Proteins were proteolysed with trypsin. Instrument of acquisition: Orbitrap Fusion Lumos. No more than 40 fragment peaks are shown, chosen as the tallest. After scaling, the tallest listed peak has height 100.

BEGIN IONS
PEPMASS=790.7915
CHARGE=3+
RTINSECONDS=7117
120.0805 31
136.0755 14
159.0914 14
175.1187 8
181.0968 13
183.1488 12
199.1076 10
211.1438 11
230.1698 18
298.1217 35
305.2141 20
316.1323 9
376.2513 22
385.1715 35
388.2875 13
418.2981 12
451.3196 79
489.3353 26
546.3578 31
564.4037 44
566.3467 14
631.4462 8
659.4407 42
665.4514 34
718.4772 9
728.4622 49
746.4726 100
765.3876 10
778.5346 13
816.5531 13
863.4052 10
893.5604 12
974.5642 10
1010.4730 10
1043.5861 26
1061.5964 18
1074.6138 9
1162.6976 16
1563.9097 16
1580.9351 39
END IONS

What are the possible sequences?
(tmtpro)-AIGLSPMSFPTADLTLK(tmtpro) (prob. 99%)

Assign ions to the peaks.
451.32 -> y1, 564.40 -> y2, 665.45 -> y3, 778.53 -> y4, 893.56 -> y5, 1162.70 -> y8, 376.25 -> b1, 489.34 -> b2, 546.36 -> b3, 659.44 -> b4, 746.47 -> b5, 974.56 -> b7, 1061.60 -> b8, 728.46 -> b5-H2O, 1043.59 -> b8-H2O, 631.45 -> a4, 718.48 -> a5, 181.10 -> PT-H2O internal, 199.11 -> PT internal, 298.12 -> SPM-H2O internal, 316.13 -> SPM internal, 385.17 -> PTAD internal, 120.08 -> imm(F), 305.21 -> intact tag

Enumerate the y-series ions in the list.
y1, y2, y3, y4, y5 and y8.

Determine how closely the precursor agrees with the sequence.
Against the calculated m/z of 790.7915, the error is +0.1 ppm.

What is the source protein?
Protein PRRC2B (Prrc2b, Q7TPM1), residues 1155 to 1171.